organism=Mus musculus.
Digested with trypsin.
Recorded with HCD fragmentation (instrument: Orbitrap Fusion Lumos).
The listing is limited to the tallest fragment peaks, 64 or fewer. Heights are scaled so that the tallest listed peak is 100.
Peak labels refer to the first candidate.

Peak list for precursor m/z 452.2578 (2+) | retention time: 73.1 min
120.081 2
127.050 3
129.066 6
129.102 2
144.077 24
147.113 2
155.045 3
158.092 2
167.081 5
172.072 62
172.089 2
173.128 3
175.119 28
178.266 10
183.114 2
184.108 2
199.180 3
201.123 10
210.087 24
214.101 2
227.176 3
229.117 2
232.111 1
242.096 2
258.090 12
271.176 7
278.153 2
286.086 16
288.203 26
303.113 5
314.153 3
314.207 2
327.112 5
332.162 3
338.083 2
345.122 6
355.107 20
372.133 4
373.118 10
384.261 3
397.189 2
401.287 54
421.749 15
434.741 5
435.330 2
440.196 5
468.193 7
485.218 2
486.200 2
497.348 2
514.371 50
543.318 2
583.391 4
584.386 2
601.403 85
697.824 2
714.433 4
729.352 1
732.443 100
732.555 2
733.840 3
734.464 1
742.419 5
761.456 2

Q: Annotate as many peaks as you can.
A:
- 175.119: y1 +R
- 288.203: y2 +L
- 401.287: y3 +L
- 514.371: y4 +L
- 601.403: y5 +S
- 732.443: y6 +M
- 172.072: b1 +[+43.0058]-Q
- 303.113: b2 +M
- 158.092: y1-NH3
- 271.176: y2-NH3
- 384.261: y3-NH3
- 497.348: y4-NH3
- 583.391: y5-H2O
- 714.433: y6-H2O
- 286.086: b2-NH3
- 372.133: b3-H2O
- 373.118: b3-NH3
- 485.218: b4-H2O
- 486.200: b4-NH3
- 144.077: a1
- 173.128: internal SL-CO
- 183.114: internal SL-H2O
- 199.180: internal LL-CO
- 201.123: internal SL
- 227.176: internal LL
- 314.153: internal MSL-H2O
- 314.207: internal SLL
- 332.162: internal MSL

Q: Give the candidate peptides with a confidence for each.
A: [+43.0058]-QMSLLLR 0.85